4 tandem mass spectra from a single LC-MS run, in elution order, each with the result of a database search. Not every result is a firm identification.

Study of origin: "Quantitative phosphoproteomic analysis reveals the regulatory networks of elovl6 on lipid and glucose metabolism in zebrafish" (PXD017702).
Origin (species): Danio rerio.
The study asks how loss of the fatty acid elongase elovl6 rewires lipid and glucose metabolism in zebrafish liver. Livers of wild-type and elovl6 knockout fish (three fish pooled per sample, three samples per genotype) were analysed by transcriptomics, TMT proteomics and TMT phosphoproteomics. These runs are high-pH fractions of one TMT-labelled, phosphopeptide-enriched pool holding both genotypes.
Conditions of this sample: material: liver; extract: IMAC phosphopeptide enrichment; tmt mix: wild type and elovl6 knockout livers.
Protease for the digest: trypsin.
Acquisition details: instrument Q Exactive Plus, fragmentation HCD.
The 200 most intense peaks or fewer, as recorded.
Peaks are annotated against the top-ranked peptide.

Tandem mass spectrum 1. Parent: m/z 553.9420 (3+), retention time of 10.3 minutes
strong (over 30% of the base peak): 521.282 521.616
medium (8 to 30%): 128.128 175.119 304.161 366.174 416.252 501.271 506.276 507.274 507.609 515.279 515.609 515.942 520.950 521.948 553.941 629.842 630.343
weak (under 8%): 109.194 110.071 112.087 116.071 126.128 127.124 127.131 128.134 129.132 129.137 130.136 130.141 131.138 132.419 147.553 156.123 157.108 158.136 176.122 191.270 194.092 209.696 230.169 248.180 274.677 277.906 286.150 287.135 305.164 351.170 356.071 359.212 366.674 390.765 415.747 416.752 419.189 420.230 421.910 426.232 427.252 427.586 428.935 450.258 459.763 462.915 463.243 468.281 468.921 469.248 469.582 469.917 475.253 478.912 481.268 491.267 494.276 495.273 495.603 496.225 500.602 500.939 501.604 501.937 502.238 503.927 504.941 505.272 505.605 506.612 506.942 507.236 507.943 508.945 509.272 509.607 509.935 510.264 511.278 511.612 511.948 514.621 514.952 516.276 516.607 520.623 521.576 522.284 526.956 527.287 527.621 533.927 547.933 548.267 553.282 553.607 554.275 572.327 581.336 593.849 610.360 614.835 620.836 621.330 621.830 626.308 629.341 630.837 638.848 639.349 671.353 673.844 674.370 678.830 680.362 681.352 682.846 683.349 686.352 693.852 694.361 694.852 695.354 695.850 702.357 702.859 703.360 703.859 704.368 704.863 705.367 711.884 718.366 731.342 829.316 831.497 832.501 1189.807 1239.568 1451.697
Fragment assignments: y1 +R 175.12; y2 +E 304.16; y3 +D 419.19; y6 +SS[+79.9663]R 829.32; b1 +[+229.1629]-E 359.21; b3 +K[+229.1629]D 831.50; b3 2+ 416.25; b4 2+ +S 459.76; b7 2+ +S[+79.9663]RD 678.83; y1-H2O 157.11; y2-H2O 286.15; y2-NH3 287.14; y6-H3PO4 731.34; y6-H3PO4 2+ 366.17; b5-H3PO4 2+ 494.28; b6-H3PO4 2+ 572.33; b7-H3PO4 2+ 629.84; b8-H3PO4 2+ 694.36; prec-H3PO4 3+ 521.28; prec-H2O 3+ 547.93; prec 3+ 553.94; imm. R-NH3 112.09; cleaved tag 230.17; reporter 126.13; reporter 127.12; reporter 127.13; reporter 128.13; reporter 128.13; reporter 129.13; reporter 129.14; reporter 130.14; reporter 130.14; reporter 131.14; y1 isotope 176.12; y2 isotope 305.16; y6-H3PO4 2+ isotope 366.67; b3 2+ isotope 416.75; prec-H3PO4 3+ isotope 521.62; prec-H3PO4 3+ 2nd isotope 521.95; prec-H3PO4 3+ 3rd isotope 522.28; prec-H2O 3+ isotope 548.27; prec 3+ isotope 554.28; b7-H3PO4 2+ isotope 630.34; b3 isotope 832.50
Shortlist:
* [+229.1629]-EK[+229.1629]DSS[+79.9663]RDER (65%)
* [+229.1629]-EK[+229.1629]DS[+79.9663]SRDER (35%)
These differ only in where the modification sits.
Source protein: Zinc finger CCCH domain-containing protein 13 isoform X1 (zc3h13, A0AC58J6R4)
Taxon: Danio rerio

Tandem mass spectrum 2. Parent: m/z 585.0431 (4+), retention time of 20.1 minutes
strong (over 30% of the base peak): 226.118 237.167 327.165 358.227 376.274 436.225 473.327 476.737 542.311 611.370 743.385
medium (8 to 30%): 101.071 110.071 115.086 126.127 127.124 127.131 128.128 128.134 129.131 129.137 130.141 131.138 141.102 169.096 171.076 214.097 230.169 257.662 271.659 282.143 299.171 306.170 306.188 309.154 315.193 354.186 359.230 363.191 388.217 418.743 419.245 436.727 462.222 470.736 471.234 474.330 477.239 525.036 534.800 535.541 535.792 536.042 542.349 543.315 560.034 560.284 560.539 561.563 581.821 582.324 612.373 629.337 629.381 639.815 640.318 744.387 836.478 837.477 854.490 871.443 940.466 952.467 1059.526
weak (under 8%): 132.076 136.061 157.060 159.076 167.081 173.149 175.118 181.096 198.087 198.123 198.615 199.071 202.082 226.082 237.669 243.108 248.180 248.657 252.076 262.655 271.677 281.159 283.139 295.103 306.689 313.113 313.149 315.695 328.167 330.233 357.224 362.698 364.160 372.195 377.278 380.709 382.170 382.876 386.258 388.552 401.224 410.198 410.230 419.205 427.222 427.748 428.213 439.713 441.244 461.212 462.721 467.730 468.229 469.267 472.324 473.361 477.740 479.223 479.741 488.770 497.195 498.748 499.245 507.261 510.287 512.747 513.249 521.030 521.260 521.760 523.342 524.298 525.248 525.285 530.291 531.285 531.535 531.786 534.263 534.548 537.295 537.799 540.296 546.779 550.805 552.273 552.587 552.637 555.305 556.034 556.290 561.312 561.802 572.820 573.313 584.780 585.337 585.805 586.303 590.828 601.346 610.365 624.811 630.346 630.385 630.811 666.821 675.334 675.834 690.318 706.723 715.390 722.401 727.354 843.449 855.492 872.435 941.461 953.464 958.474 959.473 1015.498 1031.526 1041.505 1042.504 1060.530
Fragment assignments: y1 +K[+229.1629] 376.27; y2 +P 473.33; y2 2+ 237.17; y4 +SS[+79.9663] 727.35; y5 2+ +Q 428.21; y6 +P 952.47; y6 2+ 476.74; y10 2+ 639.82; b1 +[+229.1629]-Q 358.23; b3 +PS 542.31; b4 +S 629.34; b5 +N 743.39; b6 +Q 871.44; b7 +S 958.47; b8 +T 1059.53; y3-H3PO4 542.35; y3-H3PO4 2+ 271.68; y4-H3PO4 629.38; y4-H3PO4 2+ 315.19; y5-H2O 2+ 419.21; y6-H3PO4 854.49; y6-H3PO4 2+ 427.75; y6-H2O 2+ 467.73; y10-H3PO4 2+ 590.83; y10-H2O 2+ 630.81; b3-H2O 524.30; b3-NH3 525.29; b7-H2O 940.47; b8-H2O 1041.51; a1 330.23; a4 601.35; a5 715.39; a6 843.45; a8 1031.53; PAG internal 226.12; TPQ-H2O internal 309.15; PQS internal 313.15; TPQ internal 327.17; PAGTPQ internal 552.27; imm. Q 101.07; cleaved tag 230.17; reporter 126.13; reporter 127.12; reporter 127.13; reporter 128.13; reporter 128.13; reporter 129.13; reporter 129.14; reporter 130.14; reporter 131.14; y2 2+ isotope 237.67; y4-H3PO4 2+ isotope 315.70; TPQ internal isotope 328.17; b1 isotope 359.23; y1 isotope 377.28; y6-H2O 2+ isotope 468.23; y2 isotope 474.33; y6 2+ isotope 477.24; y6 2+ 2nd isotope 477.74; b3 isotope 543.32; b4 isotope 630.35; y4-H3PO4 isotope 630.39; y10 2+ isotope 640.32; b5 isotope 744.39; y6-H3PO4 isotope 855.49; b7-H2O isotope 941.46; y6 isotope 953.46; b7 isotope 959.47; b8-H2O isotope 1042.50; b8 isotope 1060.53
Shortlist:
* [+229.1629]-QPSSNQSTPAGTPQSS[+79.9663]PK[+229.1629] (98%)
Calculated monoisotopic mass: 2336.1415 Da
Mass error: +0.8 ppm
Order not fixed by the main ion series: P2-S3, P9-T12, S15-S16

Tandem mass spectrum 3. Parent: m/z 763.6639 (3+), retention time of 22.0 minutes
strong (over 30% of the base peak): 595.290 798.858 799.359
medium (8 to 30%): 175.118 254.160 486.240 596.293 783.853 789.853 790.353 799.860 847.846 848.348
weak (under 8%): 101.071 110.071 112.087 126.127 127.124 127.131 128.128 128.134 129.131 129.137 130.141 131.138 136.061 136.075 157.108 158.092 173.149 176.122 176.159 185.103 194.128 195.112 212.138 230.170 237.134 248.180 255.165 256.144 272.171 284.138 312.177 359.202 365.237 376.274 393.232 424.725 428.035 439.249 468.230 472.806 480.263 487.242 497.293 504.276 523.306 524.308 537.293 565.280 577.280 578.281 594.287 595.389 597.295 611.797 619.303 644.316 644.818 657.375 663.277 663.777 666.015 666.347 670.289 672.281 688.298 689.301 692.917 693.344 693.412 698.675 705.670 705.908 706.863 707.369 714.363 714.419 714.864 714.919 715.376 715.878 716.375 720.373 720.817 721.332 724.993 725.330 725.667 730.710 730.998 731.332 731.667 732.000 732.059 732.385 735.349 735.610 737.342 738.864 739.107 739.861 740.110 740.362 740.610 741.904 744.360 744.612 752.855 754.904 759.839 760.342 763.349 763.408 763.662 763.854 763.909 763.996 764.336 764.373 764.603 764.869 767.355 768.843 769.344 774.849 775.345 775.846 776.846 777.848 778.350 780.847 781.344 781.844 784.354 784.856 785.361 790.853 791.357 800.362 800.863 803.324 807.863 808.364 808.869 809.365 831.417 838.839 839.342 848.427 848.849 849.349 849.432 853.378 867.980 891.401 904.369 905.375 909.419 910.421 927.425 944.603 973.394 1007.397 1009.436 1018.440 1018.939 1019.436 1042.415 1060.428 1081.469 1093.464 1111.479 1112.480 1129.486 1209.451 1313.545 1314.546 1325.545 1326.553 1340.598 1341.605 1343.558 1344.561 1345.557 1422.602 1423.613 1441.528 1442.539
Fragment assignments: y1 +R 175.12; y2 +H 312.18; y4 +SS 486.24; y6 +SD 688.30; y7 +D 803.32; y8 +T 904.37; y12 1441.53; y14 2+ +PR 847.85; b1 +[+229.1629]-Y 393.23; b2 +S 480.26; b3 +D 595.29; b5 2+ +PR 424.73; y1-H2O 157.11; y1-NH3 158.09; y4-H2O 468.23; y6-H2O 670.29; y9-H3PO4 973.39; y10-H3PO4 1060.43; y12-H3PO4 1343.56; y12-H3PO4 2+ 672.28; y14-H3PO4 2+ 798.86; y14-H2O 2+ 838.84; b3-H2O 577.28; b5-NH3 831.42; b9-H3PO4 2+ 644.32; b13-H3PO4 2+ 853.38; a1 365.24; prec-H3PO4 3+ 731.00; prec 3+ 763.66; PR internal 254.16; PW-CO internal 256.14; PW internal 284.14; PRPW internal 537.29; imm. H 110.07; imm. R-NH3 112.09; imm. Y 136.08; cleaved tag 230.17; reporter 126.13; reporter 127.12; reporter 127.13; reporter 128.13; reporter 128.13; reporter 129.13; reporter 129.14; reporter 130.14; reporter 131.14; y1 isotope 176.12; PR internal isotope 255.17; y4 isotope 487.24; b3-H2O isotope 578.28; b3 isotope 596.29; b3 2nd isotope 597.30; b9-H3PO4 2+ isotope 644.82; y6 isotope 689.30; prec-H3PO4 3+ isotope 731.33; prec-H3PO4 3+ 2nd isotope 731.67; prec-H3PO4 3+ 3rd isotope 732.00; prec 3+ isotope 764.00; prec 3+ 2nd isotope 764.34; y14-H3PO4 2+ isotope 799.36; y14-H3PO4 2+ 2nd isotope 799.86; y14-H3PO4 2+ 3rd isotope 800.36; y14-H2O 2+ isotope 839.34; y14 2+ isotope 848.35; y14 2+ 2nd isotope 848.85; y14 2+ 3rd isotope 849.35; y8 isotope 905.38; y12-H3PO4 isotope 1344.56; y12-H3PO4 2nd isotope 1345.56; y12 isotope 1442.54
Shortlist:
* [+229.1629]-YSDPRPWSS[+79.9663]TDSDSSHR (60%)
* [+229.1629]-YSDPRPWS[+79.9663]STDSDSSHR (35%)
These differ only in where the modification sits.
Source protein: R3H domain-containing protein 1 isoform X1 (r3hdm1, A0AC58IGU8)
Taxon: Danio rerio

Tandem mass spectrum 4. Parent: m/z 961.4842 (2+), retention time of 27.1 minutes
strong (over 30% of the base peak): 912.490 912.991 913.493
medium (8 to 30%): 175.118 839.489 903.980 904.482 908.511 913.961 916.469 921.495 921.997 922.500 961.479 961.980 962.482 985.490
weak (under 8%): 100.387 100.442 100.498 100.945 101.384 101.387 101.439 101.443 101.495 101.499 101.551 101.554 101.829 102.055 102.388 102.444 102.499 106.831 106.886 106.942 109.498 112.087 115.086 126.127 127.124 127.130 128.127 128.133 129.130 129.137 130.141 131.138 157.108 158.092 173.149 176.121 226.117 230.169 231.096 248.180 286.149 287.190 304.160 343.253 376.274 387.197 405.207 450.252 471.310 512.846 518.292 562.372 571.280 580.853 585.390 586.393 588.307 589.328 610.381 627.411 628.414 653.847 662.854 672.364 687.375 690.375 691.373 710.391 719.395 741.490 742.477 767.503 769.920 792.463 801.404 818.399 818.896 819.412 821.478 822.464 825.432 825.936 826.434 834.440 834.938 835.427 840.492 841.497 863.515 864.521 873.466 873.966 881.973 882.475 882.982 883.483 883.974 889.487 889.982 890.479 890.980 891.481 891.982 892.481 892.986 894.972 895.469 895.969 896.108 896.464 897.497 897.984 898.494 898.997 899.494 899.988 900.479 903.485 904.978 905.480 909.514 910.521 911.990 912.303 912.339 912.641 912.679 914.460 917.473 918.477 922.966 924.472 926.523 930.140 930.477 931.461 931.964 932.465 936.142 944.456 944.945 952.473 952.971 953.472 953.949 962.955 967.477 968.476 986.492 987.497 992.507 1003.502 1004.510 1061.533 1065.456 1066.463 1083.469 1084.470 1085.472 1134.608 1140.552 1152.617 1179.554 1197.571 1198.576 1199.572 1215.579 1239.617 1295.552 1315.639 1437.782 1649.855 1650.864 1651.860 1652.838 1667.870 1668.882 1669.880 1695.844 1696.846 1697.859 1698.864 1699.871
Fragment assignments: y1 +R 175.12; y2 +E 304.16; y3 +T 405.21; y4 +I 518.29; y5 +A 589.33; y6 +T 690.38; y8 +PE 916.47; y9 +S[+79.9663] 1083.47; y11 +PD 1295.55; b1 +[+229.1629]-L 343.25; b2 +Q 471.31; b3 +R 627.41; b5 +PD 839.49; y1-H2O 157.11; y1-NH3 158.09; y2-H2O 286.15; y3-H2O 387.20; y6-H2O 672.36; y7-H2O 801.40; y9-H3PO4 985.49; y9-H2O 1065.46; y11-H3PO4 1197.57; b3-NH3 610.38; b5-H2O 821.48; b5-NH3 822.46; b6-H3PO4 908.51; b8-H3PO4 1134.61; b10-H3PO4 2+ 653.85; b11-H3PO4 2+ 710.39; b13-H3PO4 1649.86; b13-H3PO4 2+ 825.43; prec-H3PO4 2+ 912.49; prec-H2O 2+ 952.47; prec 2+ 961.48; ET internal 231.10; imm. E 102.06; imm. R-NH3 112.09; cleaved tag 230.17; reporter 126.13; reporter 127.12; reporter 127.13; reporter 128.13; reporter 128.13; reporter 129.13; reporter 129.14; reporter 130.14; reporter 131.14; y1 isotope 176.12; b3 isotope 628.41; y6 isotope 691.37; b13-H3PO4 2+ isotope 825.94; b13-H3PO4 2+ 2nd isotope 826.43; b5 isotope 840.49; b5 2nd isotope 841.50; b6-H3PO4 isotope 909.51; b6-H3PO4 2nd isotope 910.52; prec-H3PO4 2+ isotope 912.99; prec-H3PO4 2+ 2nd isotope 913.49; y8 isotope 917.47; y8 2nd isotope 918.48; prec-H2O 2+ isotope 952.97; prec-H2O 2+ 2nd isotope 953.47; prec 2+ isotope 961.98; prec 2+ 2nd isotope 962.48; y9-H3PO4 isotope 986.49; y9-H3PO4 2nd isotope 987.50; y9-H2O isotope 1066.46; y9 isotope 1084.47; y9 2nd isotope 1085.47; y11-H3PO4 isotope 1198.58; y11-H3PO4 2nd isotope 1199.57; b13-H3PO4 isotope 1650.86; b13-H3PO4 2nd isotope 1651.86
Shortlist:
* [+229.1629]-LQRPDS[+79.9663]PETAITER (99%)
Calculated monoisotopic mass: 1920.9509 Da
Mass error: +1.5 ppm
Source protein: NLR family CARD domain-containing protein 3 isoform X1 (nlrc3l, A0A0R4IY81)
Taxon: Danio rerio
Order not fixed by the main ion series: P4-D5, P7-E8